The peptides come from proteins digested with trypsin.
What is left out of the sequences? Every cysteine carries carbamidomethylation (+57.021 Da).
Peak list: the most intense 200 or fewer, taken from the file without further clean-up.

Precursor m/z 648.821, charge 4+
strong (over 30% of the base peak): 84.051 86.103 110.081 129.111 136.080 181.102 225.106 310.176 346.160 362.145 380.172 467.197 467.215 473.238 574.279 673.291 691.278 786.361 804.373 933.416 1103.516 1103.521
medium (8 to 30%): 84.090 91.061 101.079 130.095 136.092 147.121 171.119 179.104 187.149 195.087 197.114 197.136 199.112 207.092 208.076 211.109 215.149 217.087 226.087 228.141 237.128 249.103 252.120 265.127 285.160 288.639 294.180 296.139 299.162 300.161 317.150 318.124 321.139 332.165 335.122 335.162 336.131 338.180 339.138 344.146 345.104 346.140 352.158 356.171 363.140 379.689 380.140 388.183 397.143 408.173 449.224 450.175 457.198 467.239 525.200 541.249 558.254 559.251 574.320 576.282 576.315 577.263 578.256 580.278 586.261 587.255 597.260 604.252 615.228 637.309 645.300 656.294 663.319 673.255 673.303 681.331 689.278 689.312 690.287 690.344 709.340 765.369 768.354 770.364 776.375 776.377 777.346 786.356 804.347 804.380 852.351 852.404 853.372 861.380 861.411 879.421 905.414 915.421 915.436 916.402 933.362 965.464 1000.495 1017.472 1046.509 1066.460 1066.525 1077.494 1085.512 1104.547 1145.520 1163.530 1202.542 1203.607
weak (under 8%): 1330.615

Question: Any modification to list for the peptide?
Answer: Yes, the peptide bears deamidation on N18.

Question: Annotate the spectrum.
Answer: b2-H2O+ at 207.09, b2+ at 225.11, y3++ at 237.13, y2+ at 310.18, b3-H2O+ at 321.14, int HSI at 338.18, b3+ at 339.14, b6++ at 346.14, int YN[Deamidated]T at 380.14, int HNQ at 380.17, b4-NH3+ at 450.18, b4+ at 467.20, b8++ at 467.22, y3+ at 473.24, y4+ at 574.28, b5-H2O+ at 586.26, b5-H2O+ iso1 at 587.26, b5+ at 604.25, b6-H2O+ at 673.29, y5+ at 689.31, b6+ at 691.28, y18+++ at 709.34, y13-NH3++ at 765.37, a7+ at 776.38, b7-H2O+ at 786.36, b7+ at 804.37, y6+ at 852.35, a8+ at 905.41, b8-H2O+ at 915.42, b8-NH3+ at 916.40, b8+ at 933.42, y7+ at 965.46, b9+ at 1046.51, y8+ at 1066.53, b10-H2O+ at 1085.51, b10+ at 1103.52, y9-H2O+ at 1145.52, y9+ at 1163.53, b11+ at 1202.54, b12+ at 1330.62

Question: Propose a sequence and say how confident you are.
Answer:
  SHNQHSIEIGVQVPTIYN[Deamidated]TYYK | 99%

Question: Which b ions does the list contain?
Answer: b2, b3, b4, b5, b6, b7, b8, b9, b10, b11 and b12.

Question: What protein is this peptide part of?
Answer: Adhesin (alpB, A0PAR3, Helicobacter pylori), residues 485 to 506.